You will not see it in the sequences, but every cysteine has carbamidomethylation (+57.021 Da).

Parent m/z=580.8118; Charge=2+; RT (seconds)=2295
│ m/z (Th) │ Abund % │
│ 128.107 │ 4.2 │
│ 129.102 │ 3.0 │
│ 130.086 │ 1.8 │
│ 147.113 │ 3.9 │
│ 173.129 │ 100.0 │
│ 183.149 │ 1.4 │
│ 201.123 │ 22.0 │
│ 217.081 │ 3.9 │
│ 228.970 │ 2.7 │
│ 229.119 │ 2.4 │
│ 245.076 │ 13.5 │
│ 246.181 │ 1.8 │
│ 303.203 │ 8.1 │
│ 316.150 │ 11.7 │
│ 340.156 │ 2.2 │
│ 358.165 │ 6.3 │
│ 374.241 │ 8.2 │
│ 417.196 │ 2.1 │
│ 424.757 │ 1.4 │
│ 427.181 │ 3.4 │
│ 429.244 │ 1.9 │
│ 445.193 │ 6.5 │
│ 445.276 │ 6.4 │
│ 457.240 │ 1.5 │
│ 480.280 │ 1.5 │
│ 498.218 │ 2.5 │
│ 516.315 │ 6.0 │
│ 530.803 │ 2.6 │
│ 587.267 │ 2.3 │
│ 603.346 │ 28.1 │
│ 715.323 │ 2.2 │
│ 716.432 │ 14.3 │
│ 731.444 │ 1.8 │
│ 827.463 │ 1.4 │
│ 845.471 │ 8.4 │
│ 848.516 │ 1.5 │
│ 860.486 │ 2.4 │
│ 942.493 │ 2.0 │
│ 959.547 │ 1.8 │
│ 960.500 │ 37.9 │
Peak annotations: 129.102 -> y1-H2O; 130.086 -> y1-NH3; 147.113 -> y1; 173.129 -> a2; 201.123 -> b2; 217.081 -> internal-DE-CO; 229.119 -> internal-ID; 245.076 -> internal-DE; 246.181 -> y2; 303.203 -> y3; 316.150 -> b3; 374.241 -> y4; 417.196 -> a4; 427.181 -> b4-H2O; 445.193 -> b4; 445.276 -> y5; 516.315 -> y6; 603.346 -> y7; 716.432 -> y8; 827.463 -> y9-H2O; 845.471 -> y9; 942.493 -> y10-H2O; 960.500 -> y10
Candidates, best first: {"SIDEISAAAGVK": "very strong, 99%"}
Calculated mass: 1159.6085 Da | Precursor mass error: +0.5 ppm | Share of listed intensity explained: 88% | Bonds covered: 10 of 11 | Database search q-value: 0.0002 | Observed mass: 1159.609 Da

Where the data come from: Sample details: organism: Metallosphaera javensis; material: whole cells; treatment: none (host monoculture). Digestion was done with trypsin. MS2 spectra: HCD, acquired on Orbitrap Exploris 480.